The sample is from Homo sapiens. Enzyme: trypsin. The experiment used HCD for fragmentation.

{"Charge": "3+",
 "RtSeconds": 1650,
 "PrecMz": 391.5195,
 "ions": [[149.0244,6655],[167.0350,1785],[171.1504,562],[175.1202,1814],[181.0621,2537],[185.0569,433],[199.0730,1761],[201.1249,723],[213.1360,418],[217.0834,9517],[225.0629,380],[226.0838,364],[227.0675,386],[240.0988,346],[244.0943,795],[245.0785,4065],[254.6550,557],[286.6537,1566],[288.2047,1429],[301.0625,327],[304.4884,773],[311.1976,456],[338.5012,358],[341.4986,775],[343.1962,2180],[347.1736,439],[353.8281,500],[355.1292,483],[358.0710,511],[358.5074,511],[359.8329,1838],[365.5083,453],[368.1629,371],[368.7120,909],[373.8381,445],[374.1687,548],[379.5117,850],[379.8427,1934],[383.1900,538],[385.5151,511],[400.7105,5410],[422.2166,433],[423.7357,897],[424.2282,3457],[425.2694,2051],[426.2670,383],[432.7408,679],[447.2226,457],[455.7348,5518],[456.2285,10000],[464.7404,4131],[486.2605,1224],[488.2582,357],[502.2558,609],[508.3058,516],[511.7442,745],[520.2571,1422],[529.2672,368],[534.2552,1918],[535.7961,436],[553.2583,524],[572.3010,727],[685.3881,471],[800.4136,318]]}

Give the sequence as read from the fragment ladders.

With m/z 391.5195 and charge 3+, the precursor has a neutral mass of 1171.537 Da.

y series, reading in from the C-terminus, initial value water plus a proton (19.018):
y1 175.1202: +156.1024 = R
y2 288.2047: +113.0845 = L/I
y3 425.2694: +137.0647 = H
y4 572.3010: +147.0316 = M(+15.99)
y5 685.3881: +113.0871 = L/I
y6 800.4136: +115.0255 = D
The whole peptide (MH+) lies 372.13 above the last y ion, matching an unresolved gap

What the steps support is [372.13]DLM(ox)HLR; they leave the rest open. I and L are not distinguished.

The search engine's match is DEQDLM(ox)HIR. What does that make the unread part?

372.13 = DEQ (calculated 372.128)
Whole peptide: calculated 1171.529 Da, measured 1171.537.

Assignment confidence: 99%
Peaks accounted for: [(456.2285, "y(7)-NH3^2"), (217.0834, "a(2)"), (455.7348, "y(7)-H2O^2"), (400.7105, "y(6)^2"), (464.7404, "y(7)^2"), (245.0785, "b(2)"), (343.1962, "y(5)^2"), (425.2694, "y(3)"), (175.1202, "y(1)"), (286.6537, "y(4)^2"), (288.2047, "y(2)"), (520.2571, "y(8)-H2O^2"), (368.7120, "y(6)-CH4SO^2"), (244.0943, "int. QD"), (572.3010, "y(4)"), (432.7408, "y(7)-CH4SO^2"), (254.6550, "y(4)-CH4SO^2"), (508.3058, "y(4)-CH4SO"), (385.5151, "precursor-H2O^3"), (355.1292, "b(3)-H2O"), (685.3881, "y(5)"), (311.1976, "y(5)-CH4SO^2"), (213.1360, "y(3)^2"), (227.0675, "b(2)-H2O"), (529.2672, "y(8)^2"), (800.4136, "y(6)")]